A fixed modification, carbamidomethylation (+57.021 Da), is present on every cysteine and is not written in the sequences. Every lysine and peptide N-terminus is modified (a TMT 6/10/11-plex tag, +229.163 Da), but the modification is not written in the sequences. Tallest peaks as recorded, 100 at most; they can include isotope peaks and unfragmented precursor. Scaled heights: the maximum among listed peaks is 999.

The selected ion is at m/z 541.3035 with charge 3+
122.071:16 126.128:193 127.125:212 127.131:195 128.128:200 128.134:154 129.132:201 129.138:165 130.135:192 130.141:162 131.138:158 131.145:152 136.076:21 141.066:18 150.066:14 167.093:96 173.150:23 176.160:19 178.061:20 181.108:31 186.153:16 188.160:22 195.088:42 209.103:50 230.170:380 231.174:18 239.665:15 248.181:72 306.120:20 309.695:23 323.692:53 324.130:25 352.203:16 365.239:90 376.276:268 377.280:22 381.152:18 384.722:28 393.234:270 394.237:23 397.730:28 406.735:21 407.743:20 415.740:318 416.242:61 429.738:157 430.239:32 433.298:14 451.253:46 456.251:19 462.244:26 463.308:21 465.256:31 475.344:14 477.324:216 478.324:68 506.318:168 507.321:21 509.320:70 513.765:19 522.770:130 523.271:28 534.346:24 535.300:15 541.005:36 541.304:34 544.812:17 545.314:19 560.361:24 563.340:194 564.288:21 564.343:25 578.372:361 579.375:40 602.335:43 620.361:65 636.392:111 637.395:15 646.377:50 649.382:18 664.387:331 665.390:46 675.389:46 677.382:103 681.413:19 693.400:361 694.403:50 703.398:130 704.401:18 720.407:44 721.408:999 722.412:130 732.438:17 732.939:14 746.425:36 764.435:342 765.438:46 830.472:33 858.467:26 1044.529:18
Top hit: YIGTGHADTTK
Certainty: 99%
Modifications: only the fixed ones; Elemental formula: C66[13C]8H118N16[15N]2O22; Precursor error: +0.6 ppm; Intensity explained: 85%; From protein: Splicing factor 3B subunit 5 (Sf3b5, A6JP52); Taxon: Rattus norvegicus; Observed mass: 1620.889 Da; Order not shown by the fragments: none
Explained peaks:
  126.128 reporter ion
  127.125 reporter ion
  127.131 reporter ion
  128.128 reporter ion
  128.134 reporter ion
  129.132 reporter ion
  129.138 reporter ion
  130.135 reporter ion
  130.141 reporter ion
  131.138 reporter ion
  131.145 reporter ion
  136.076 imm Y
  167.093 internal-GH-CO
  181.108 internal-HA-CO
  195.088 internal-GH
  209.103 internal-HA
  230.170 tag ion
  231.174 tag ion iso1
  324.130 internal-HAD
  365.239 a1
  376.276 y1
  377.280 y1 iso1
  381.152 internal-GHAD
  393.234 b1
  394.237 b1 iso1
  429.738 b6++
  430.239 b6++ iso1
  451.253 y6++
  456.251 b7-H2O++
  465.256 b7++
  477.324 y2
  478.324 y2 iso1
  506.318 b2
  507.321 b2 iso1
  513.765 b8-H2O++
  522.770 b8++
  523.271 b8++ iso1
  535.300 parent-H2O+++
  541.304 parent+++
  560.361 y3-H2O
  563.340 b3
  564.288 b9-H2O++
  564.343 b3 iso1
  578.372 y3
  579.375 y3 iso1
  636.392 a4
  637.395 a4 iso1
  646.377 b4-H2O
  664.387 b4
  665.390 b4 iso1
  675.389 y4-H2O
  693.400 y4
  694.403 y4 iso1
  703.398 b5-H2O
  704.401 b5-H2O iso1
  721.408 b5
  722.412 b5 iso1
  746.425 y5-H2O
  764.435 y5
  765.438 y5 iso1
  830.472 a6
  858.467 b6
  1044.529 b8

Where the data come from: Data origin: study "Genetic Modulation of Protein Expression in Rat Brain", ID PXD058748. The specimen is from Rattus norvegicus. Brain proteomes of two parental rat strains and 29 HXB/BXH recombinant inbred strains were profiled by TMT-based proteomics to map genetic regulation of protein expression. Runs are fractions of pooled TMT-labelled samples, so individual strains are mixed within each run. Experimental condition: material: whole brain. Proteins were cut into peptides with trypsin. Instrument used: Orbitrap Fusion. Fragmentation used: HCD.